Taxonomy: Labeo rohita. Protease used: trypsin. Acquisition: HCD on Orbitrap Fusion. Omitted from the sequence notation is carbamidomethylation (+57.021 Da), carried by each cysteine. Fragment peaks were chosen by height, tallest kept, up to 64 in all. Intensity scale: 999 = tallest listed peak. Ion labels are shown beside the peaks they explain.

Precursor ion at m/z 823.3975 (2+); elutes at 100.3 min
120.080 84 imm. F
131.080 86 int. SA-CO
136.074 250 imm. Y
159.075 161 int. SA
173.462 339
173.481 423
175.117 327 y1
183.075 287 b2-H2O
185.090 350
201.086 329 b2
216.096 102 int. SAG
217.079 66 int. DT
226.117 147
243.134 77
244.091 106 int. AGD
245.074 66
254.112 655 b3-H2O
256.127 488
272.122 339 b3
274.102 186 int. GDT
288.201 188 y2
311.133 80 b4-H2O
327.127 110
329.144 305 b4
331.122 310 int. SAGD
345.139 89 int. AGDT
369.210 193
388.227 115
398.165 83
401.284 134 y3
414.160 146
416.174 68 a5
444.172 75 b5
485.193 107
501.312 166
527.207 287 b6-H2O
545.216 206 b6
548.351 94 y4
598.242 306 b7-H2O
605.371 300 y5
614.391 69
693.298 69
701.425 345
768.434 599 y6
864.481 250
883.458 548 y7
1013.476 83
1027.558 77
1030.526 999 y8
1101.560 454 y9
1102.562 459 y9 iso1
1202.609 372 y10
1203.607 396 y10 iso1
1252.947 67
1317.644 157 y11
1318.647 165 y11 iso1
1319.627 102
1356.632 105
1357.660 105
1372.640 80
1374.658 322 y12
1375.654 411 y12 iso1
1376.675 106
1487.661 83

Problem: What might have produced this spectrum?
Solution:
1. (ac)-ASAGDTAFDYGFLLR [very strong, 99%]

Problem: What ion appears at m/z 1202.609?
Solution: The peak at m/z 1202.609 is the ion y10, which here means the last 10 residues (TAFDYGFLLR), charge 1+.

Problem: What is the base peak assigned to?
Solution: mz=1030.526; ion=y8; description=the last 8 residues (FDYGFLLR), charge 1+

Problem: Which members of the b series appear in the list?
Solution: b2, b3, b4, b5 and b6.

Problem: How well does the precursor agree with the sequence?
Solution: Expected m/z 823.3965; deviation +1.3 ppm.